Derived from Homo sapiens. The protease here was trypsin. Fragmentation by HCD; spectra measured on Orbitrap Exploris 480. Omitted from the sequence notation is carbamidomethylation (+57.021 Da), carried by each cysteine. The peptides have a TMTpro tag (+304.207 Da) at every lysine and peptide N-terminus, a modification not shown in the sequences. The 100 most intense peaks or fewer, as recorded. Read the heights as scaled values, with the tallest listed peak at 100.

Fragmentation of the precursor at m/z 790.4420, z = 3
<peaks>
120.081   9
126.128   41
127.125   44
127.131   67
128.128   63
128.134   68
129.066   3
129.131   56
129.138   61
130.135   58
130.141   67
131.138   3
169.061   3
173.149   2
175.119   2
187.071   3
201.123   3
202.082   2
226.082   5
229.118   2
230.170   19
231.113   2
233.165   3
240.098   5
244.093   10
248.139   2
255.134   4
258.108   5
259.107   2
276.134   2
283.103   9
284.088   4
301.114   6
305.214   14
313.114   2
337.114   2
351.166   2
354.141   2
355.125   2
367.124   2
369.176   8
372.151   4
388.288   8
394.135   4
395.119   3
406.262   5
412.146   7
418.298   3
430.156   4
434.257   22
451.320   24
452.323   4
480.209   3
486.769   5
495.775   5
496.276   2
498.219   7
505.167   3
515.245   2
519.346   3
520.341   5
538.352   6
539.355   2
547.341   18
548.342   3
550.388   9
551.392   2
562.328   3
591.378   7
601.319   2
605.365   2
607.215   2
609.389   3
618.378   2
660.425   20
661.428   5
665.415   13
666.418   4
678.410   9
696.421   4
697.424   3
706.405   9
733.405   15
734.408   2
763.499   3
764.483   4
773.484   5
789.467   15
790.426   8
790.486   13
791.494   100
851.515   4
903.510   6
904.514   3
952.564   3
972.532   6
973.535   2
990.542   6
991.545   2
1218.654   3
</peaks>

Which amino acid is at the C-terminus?
K, that is, lysine.

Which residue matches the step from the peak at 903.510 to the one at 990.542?
Spacing 87.032 -> serine (S), residue mass 87.032.

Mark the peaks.
451.320 (y1 +K), 550.388 (y2 +V), 665.415 (y3 +D), 764.483 (y4 +V), 851.515 (y5 +S), 952.564 (y6 +T), 434.257 (b1 +E), 547.341 (b2 +L), 660.425 (b3 +I), 903.510 (b5 +EN), 990.542 (b6 +S), 1218.654 (b8 +LD), 972.532 (b6-18), 406.262 (a1), 519.346 (a2), 244.093 (internal DAG), 305.214 (tag ion), 126.128 (reporter ion), 127.125 (reporter ion), 127.131 (reporter ion), 128.128 (reporter ion), 128.134 (reporter ion), 129.131 (reporter ion), 129.138 (reporter ion), 130.135 (reporter ion), 130.141 (reporter ion), 131.138 (reporter ion), 452.323 (y1 iso1), 548.342 (b2 iso1), 551.392 (y2 iso1), 661.428 (b3 iso1), 666.418 (y3 iso1), 904.514 (b5 iso1), 973.535 (b6-18 iso1), 991.545 (b6 iso1)

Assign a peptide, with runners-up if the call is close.
1) ELIENSLDAGATSVDVK 0.99

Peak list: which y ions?
y1, y2, y3, y4, y5 and y6.